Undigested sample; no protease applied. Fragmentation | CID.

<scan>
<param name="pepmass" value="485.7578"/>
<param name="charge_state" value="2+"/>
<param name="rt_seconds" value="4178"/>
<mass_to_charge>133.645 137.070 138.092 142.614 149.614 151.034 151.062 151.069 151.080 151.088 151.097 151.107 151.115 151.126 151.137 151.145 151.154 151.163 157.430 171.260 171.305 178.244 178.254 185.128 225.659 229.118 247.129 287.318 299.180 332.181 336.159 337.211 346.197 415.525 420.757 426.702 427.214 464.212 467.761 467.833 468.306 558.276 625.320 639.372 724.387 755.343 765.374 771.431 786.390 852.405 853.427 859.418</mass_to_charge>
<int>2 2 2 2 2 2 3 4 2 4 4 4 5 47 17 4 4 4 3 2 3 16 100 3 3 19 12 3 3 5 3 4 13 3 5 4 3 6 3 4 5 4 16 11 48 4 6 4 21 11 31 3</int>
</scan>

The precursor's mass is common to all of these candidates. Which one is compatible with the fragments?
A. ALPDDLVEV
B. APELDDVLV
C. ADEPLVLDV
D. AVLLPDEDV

ALPDDLVEV, option A. For the b and y ions, the match counts are 7 for A, 1 for B, 3 for C and 1 for D.

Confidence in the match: 0.99
Fragment ions: 724.39 (b7); 853.43 (b8); 786.39 (y7); 229.12 (y2-H2O); 625.32 (b6); 346.20 (y3); 247.13 (y2); 185.13 (b2)